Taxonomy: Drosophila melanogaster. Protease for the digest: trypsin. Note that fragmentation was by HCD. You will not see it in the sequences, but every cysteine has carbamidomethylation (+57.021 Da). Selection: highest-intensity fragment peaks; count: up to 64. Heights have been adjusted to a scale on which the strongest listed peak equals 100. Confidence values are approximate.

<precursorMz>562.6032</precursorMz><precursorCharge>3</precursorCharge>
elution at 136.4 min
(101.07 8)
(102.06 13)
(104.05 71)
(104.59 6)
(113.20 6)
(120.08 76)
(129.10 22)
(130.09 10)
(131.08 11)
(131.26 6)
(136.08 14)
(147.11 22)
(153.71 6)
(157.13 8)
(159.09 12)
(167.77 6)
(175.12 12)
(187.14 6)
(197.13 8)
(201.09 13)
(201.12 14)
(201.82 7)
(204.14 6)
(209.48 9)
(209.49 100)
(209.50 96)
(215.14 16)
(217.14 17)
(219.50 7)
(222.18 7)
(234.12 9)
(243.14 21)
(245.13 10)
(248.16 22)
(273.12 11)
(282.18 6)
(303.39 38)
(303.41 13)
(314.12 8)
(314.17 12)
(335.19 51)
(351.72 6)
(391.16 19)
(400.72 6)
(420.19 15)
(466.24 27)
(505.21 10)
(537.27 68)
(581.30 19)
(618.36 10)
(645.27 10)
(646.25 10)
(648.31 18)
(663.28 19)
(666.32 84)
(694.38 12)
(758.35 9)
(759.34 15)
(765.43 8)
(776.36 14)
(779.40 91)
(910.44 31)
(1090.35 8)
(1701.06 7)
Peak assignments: {"y1": 147.11, "y2": 248.16, "y3": 335.19, "y4": 466.24, "y5": 537.27, "y6": 666.32, "y7": 779.40, "y8": 910.44, "b3": 273.12, "b4": 420.19, "b6": 663.28, "b7": 776.36, "y1-H2O": 129.10, "y1-NH3": 130.09, "y6-H2O": 648.31, "b6-H2O": 645.27, "b6-NH3": 646.25, "b7-H2O": 758.35, "b7-NH3": 759.34, "a2": 131.08, "int. EA": 201.09, "int. LE-CO": 215.14, "int. LM-CO": 217.14, "int. LE": 243.14, "int. LM": 245.13, "int. LEA": 314.17, "int. FQD": 391.16, "int. NFQD": 505.21, "imm Q": 101.07, "imm E": 102.06, "imm M": 104.05, "imm F": 120.08}
Candidate: ASNFQDLMLEAMSTK (firm, 99%)
PTMs: none
Precursor error: +4.6 ppm
Protein: SAM50-like protein CG7639 (CG7639, Q9V784)
Protein positions: 51-65
Neutral mass: 1684.788 Da
Residues the ladder does not order: A1-N3, Q5-D6